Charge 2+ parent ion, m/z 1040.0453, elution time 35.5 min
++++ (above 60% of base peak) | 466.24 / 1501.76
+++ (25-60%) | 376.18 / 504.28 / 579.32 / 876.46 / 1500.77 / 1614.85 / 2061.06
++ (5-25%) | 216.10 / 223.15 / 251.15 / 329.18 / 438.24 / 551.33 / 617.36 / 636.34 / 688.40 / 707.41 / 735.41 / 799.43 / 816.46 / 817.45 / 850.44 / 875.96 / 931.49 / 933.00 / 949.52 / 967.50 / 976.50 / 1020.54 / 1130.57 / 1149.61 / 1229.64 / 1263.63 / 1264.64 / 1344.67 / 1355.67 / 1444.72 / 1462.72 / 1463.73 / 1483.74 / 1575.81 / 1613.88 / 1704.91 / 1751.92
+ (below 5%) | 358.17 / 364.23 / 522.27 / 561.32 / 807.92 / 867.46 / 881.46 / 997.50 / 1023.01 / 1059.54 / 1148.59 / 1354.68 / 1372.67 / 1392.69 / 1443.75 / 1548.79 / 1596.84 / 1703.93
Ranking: {"SQLHIGVDVAQDQAIKGGDK": 0.99}
Modifications: none
Monoisotopic mass: 2078.0756 Da
Precursor mass error: +0.2 ppm
Explained intensity: 63%
Backbone bonds with an ion: 15 of 19
Protein match: MSC1 protein (SMACR_07332, A0A8S8ZCX6)
Measured neutral mass: 2078.076 Da
Stretches of unproven order: S1-Q2, G17-K20
Peaks accounted for: 216.10 b(2), 223.15 LH-CO internal, 251.15 LH internal, 329.18 b(3), 358.17 y(4)-H2O, 364.23 LHI internal, 376.18 y(4), 438.24 a(4), 466.24 b(4), 504.28 y(5), 551.33 a(5), 561.32 b(5)-H2O, 579.32 b(5), 617.36 y(6), 636.34 b(6), 688.40 y(7), 707.41 a(7), 735.41 b(7), 799.43 y(8)-NH3, 816.46 y(8), 850.44 b(8), 867.46 y(17)-NH3++, 875.96 y(17)++, 931.49 y(9), 949.52 b(9), 1020.54 b(10), 1059.54 y(10), 1130.57 y(11), 1148.59 b(11), 1229.64 y(12), 1263.63 b(12), 1344.67 y(13), 1443.75 y(14), 1444.72 b(14)-H2O, 1462.72 b(14), 1483.74 y(15)-NH3, 1500.77 y(15), 1575.81 b(15), 1596.84 y(16)-NH3, 1613.88 y(16), 1703.93 b(16)

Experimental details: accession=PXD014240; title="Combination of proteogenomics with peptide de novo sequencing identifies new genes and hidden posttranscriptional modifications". The analysed material came from Sordaria macrospora. Protease used: trypsin.